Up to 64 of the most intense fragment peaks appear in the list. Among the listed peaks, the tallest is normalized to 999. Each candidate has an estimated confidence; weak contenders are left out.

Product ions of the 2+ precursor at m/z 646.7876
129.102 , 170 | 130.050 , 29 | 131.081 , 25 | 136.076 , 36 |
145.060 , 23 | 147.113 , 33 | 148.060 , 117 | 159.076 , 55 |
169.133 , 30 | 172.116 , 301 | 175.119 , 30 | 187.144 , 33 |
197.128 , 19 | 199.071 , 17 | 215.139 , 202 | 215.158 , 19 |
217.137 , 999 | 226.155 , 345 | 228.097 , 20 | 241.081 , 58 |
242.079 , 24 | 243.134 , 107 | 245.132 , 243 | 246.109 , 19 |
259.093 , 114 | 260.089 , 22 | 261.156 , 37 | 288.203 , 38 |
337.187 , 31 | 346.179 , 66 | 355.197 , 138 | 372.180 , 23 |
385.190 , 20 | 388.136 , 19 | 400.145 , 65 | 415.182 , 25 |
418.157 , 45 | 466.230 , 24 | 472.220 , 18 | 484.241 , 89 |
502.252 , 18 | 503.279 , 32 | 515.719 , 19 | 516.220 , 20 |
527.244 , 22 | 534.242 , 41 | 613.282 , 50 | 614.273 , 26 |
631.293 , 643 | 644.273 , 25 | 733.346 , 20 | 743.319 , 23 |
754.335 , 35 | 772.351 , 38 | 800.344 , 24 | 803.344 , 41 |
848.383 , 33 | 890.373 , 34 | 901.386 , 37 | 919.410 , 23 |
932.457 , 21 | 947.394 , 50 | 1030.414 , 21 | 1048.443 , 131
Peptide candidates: {"MLTGSGDPKEEE": "99%"}
PTMs: none; Chemical formula: C52H85N13O23S; Explained intensity: 72%; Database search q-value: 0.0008; Protein: Cytochrome b-c1 complex subunit 6, mitochondrial (Uqcrh, P99028); Termini: one end was not made by the enzyme; Order taken from the database: M1-L2, G6-D7, K9-E11
Labelled peaks: 217.137 (a2), 631.293 (y5), 226.155 (internal PK), 245.132 (b2), 215.139 (internal LT), 355.197 (internal PKE), 1048.443 (y10), 148.060 (y1), 259.093 (y2-H2O), 484.241 (internal PKEE), 346.179 (b3), 159.076 (internal TG), 613.282 (y5-H2O), 947.394 (y9), 534.242 (y4), 803.344 (y7), 890.373 (y8), 187.144 (internal LT-CO), 337.187 (internal PKE-H2O), 130.050 (y1-H2O), 131.081 (internal TG-CO), 644.273 (b7-H2O), 242.079 (internal SGD-H2O), 145.060 (internal GS), 260.089 (internal SGD), 228.097 (internal TGS-H2O), 516.220 (y10-H2O++ M+1), 385.190 (b4-H2O), 388.136 (y3-H2O), 246.109 (internal TGS), 515.719 (y10-H2O++), 197.128 (internal LT-H2O), 472.220 (b5-H2O)

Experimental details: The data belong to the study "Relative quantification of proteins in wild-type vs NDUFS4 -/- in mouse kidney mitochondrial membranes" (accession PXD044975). The specimen is from Mus musculus. Recorded for this sample: material: kidney mitochondrial membranes; genotype: Ndufs4 knockout (-/-); health: Leigh syndrome model; time: age 4-5 weeks. Proteins were proteolysed with trypsin. Fragmentation by HCD; spectra measured on Q Exactive HF.